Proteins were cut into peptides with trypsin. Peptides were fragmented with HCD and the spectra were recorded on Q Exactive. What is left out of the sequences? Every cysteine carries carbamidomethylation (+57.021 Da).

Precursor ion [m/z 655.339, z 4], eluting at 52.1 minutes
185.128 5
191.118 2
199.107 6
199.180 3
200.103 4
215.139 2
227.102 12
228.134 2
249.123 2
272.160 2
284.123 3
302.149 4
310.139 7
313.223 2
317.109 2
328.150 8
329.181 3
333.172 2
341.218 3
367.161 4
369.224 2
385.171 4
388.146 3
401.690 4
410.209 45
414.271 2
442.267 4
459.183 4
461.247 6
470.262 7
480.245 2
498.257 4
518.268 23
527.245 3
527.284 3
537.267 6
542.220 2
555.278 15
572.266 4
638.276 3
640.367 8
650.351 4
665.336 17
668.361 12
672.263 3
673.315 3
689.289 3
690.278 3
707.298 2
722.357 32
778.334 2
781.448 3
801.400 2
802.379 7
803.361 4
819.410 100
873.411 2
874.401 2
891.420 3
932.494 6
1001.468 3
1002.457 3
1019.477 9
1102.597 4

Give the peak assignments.
461.25 = y4 | 518.27 = y5 +G | 665.34 = y6 +F | 333.17 = y6^2 | 722.36 = y7 +G | 819.41 = y8 +P | 410.21 = y8^2 | 932.49 = y9 +I | 1102.60 = y11 +GI | 185.13 = b2 +IA | 272.16 = b3 +S | 572.27 = b6 +DNA | 673.32 = b7 +T | 891.42 = b9 +FA | 1019.48 = b10 +Q | 801.40 = y8-H2O | 802.38 = b8-H2O | 803.36 = b8-NH3 | 873.41 = b9-H2O | 874.40 = b9-NH3 | 1001.47 = b10-H2O | 1002.46 = b10-NH3 | 199.11 = internal PE-CO | 200.10 = internal AQ | 227.10 = internal PE | 228.13 = internal GLG | 249.12 = internal TF | 302.15 = internal PGF | 310.14 = internal PET-H2O | 317.11 = internal SDN | 328.15 = internal PET | 329.18 = internal TGLG | 341.22 = internal GLGI | 385.17 = internal PETG | 388.15 = internal ASDN | 498.26 = internal PETGL | 555.28 = internal PETGLG

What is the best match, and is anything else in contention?
IASDNATFAQPETGLGIIPGFGGTQR
Assignment confidence: high

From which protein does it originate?
short-chain-enoyl-CoA hydratase (crt, C7G753), residues 130 to 155.